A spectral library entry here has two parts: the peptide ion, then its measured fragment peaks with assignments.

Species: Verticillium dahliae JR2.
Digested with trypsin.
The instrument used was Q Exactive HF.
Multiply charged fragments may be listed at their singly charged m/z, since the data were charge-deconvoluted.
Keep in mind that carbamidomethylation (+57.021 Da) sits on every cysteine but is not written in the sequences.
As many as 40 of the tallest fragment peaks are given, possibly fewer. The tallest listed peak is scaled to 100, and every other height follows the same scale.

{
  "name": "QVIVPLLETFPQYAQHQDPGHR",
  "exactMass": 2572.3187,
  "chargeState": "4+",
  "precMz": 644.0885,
  "productMz": [183.15,187.07,200.14,211.14,226.12,228.13,243.13,260.20,303.18,324.19,341.22,385.17,422.28,440.29,466.25,536.31,568.32,632.42,650.42,660.32,702.38,709.34,763.51,789.37,790.43,808.39,846.40,902.46,903.46,968.42,1045.49,1175.67,1208.56,1312.72,1433.67,1581.74,1595.91,1681.78,1742.99,1792.81],
  "abundance": [6,6,6,5,14,6,7,9,9,8,9,7,8,9,100,7,5,6,17,9,5,7,5,6,10,16,9,7,12,28,6,25,14,6,78,9,12,6,14,5],
  "ion": ["int. PL-CO","","a2","int. PL","int. PQ","b2","int. LE","","","b3-NH3","b3","","b4-H2O","b4","y4","","","b6-H2O","b6","","","y6","b7","","","","y7","","","","y9","","y10","","y12","","","y14","","y15-H2O"]
}
Estimated probability: 99%

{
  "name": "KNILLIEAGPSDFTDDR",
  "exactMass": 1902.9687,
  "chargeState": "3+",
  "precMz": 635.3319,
  "productMz": [136.08,147.11,155.08,157.10,159.09,175.12,183.15,185.09,199.07,227.17,243.14,260.20,270.11,290.15,303.18,341.18,469.31,473.28,505.21,506.22,582.40,613.79,653.29,671.35,672.89,683.32,695.48,768.31,788.43,801.44,824.52,855.35,901.51,952.40,983.56,1009.42,1011.40,1080.46,1096.49,1124.48],
  "abundance": [38,27,16,9,17,38,9,10,20,9,11,11,40,52,16,16,14,11,9,24,58,9,50,23,15,10,32,39,32,13,35,55,35,100,10,36,20,12,11,9],
  "ion": ["","","int. GP","int. PS-CO","","y1","","int. PS","","int. IL","","","","y2","","","b4","","y9++","y4","b5","","y5","","","","b6","y6","","","b7","y7","","y8","","y9","","y10","",""]
}
Estimated probability: 99%